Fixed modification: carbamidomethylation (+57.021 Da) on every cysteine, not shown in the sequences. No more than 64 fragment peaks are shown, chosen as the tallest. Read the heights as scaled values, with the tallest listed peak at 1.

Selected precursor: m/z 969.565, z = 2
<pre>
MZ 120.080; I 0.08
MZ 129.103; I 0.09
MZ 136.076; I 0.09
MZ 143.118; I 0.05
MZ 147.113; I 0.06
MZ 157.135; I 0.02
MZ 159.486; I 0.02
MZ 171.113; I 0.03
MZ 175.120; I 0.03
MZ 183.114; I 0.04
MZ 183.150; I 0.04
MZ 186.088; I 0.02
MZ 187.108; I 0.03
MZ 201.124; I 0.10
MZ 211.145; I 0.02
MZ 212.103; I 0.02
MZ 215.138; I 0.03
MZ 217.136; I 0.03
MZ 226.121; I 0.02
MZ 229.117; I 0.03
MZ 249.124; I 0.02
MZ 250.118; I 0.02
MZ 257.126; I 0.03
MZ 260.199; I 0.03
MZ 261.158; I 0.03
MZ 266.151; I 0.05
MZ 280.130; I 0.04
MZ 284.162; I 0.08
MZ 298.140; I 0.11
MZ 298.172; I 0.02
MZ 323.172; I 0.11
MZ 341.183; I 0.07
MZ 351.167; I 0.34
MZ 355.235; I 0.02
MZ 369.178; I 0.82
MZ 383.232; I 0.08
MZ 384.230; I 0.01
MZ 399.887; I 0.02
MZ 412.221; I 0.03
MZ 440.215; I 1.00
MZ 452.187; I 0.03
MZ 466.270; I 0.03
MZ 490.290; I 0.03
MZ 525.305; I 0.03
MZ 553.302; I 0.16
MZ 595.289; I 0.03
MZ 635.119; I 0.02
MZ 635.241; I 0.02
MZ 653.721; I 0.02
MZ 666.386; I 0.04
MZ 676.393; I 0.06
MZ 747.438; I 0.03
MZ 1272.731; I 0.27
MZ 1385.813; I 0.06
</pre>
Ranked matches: {"(pyro)-QVSAAILPSVVTLSVTEIK": "99%"}
Intensity explained: 80%; Bond coverage: 9 of 18; Source protein: Peptidase Do (HMPREF9195_00535, A0AA87NSB3); Neutral mass: 1937.115 Da; Residues the ladder does not order: Q1-S3, P8-L13, S14-V15, T16-E17
Matched peaks: 129.103 (y1-H2O), 147.113 (y1), 183.114 (a2), 183.150 (int. LP-CO), 187.108 (int. VS), 201.124 (int. VT), 211.145 (int. LP), 215.138 (int. TL), 260.199 (y2), 266.151 (int. PSV-H2O), 280.130 (b3-H2O), 284.162 (int. PSV), 298.140 (b3), 341.183 (a4), 351.167 (b4-H2O), 369.178 (b4), 383.232 (int. PSVV), 412.221 (a5), 440.215 (b5), 490.290 (y4), 525.305 (a6), 553.302 (b6), 666.386 (b7), 676.393 (y6), 1272.731 (y12), 1385.813 (y13)

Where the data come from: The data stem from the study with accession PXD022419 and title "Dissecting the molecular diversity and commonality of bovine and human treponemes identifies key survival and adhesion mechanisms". For digestion, trypsin was used. The mass spectrometer was Q Exactive.